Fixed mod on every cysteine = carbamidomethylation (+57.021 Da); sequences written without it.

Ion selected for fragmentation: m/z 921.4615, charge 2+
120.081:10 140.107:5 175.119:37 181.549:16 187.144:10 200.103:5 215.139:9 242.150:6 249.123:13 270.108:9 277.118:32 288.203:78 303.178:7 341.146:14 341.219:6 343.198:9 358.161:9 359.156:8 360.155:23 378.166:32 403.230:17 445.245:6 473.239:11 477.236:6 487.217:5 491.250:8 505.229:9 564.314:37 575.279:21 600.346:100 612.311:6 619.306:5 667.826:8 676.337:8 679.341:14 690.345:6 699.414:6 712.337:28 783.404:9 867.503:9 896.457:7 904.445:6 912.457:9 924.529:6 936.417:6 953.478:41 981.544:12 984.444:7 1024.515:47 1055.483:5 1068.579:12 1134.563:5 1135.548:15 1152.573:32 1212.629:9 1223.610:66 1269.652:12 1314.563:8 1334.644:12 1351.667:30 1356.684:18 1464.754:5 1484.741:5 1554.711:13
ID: FETLQAQAGK[Propionyl]HGDDLR, probability 0.90
PTMs: propionylation on K10
Monoisotopic mass: 1840.9068 Da
Mass error: +0.9 ppm
Backbone bonds with an ion: 13 of 15
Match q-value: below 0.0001
Precursor neutral mass: 1840.908 Da
Stretches of unproven order: F1-E2, G12-D13
Annotation:
120.081 10 Imm-F
140.107 5 ?
175.119 37 y1
181.549 16 ?
187.144 10 TL-CO internal
200.103 5 QA internal
215.139 9 TL internal
242.150 6 LQ internal
249.123 13 a2
270.108 9 ?
277.118 32 b2
288.203 78 y2
303.178 7 ?
341.146 14 ?
341.219 6 ?
343.198 9 TLQ internal
358.161 9 ?
359.156 8 ?
360.155 23 b3-H2O
378.166 32 b3
403.230 17 y3
445.245 6 ?
473.239 11 b4-H2O
477.236 6 ?
487.217 5 ?
491.250 8 b4
505.229 9 ?
564.314 37 ?
575.279 21 y5
600.346 100 ?
612.311 6 y11++
619.306 5 b5
667.826 8 y12-NH3++
676.337 8 y12++
679.341 14 ?
690.345 6 b6
699.414 6 ?
712.337 28 y6
783.404 9 y14++
867.503 9 ?
896.457 7 y7
904.445 6 ?
912.457 9 prec-H2O++
924.529 6 ?
936.417 6 ?
953.478 41 y8
981.544 12 ?
984.444 7 ?
1024.515 47 y9
1055.483 5 ?
1068.579 12 ?
1134.563 5 y10-H2O
1135.548 15 y10-NH3
1152.573 32 y10
1212.629 9 ?
1223.610 66 y11
1269.652 12 ?
1314.563 8 ?
1334.644 12 y12-NH3
1351.667 30 y12
1356.684 18 ?
1464.754 5 y13
1484.741 5 ?
1554.711 13 b14

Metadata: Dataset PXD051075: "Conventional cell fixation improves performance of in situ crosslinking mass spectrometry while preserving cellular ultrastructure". Species in the dataset: Escherichia coli and Homo sapiens. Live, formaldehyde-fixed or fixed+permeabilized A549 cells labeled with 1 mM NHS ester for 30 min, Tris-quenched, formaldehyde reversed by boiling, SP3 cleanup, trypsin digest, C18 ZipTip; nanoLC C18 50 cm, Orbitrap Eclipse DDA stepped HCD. Cleavage enzyme: trypsin. Fragmentation was carried out by HCD, with Orbitrap Eclipse as the instrument.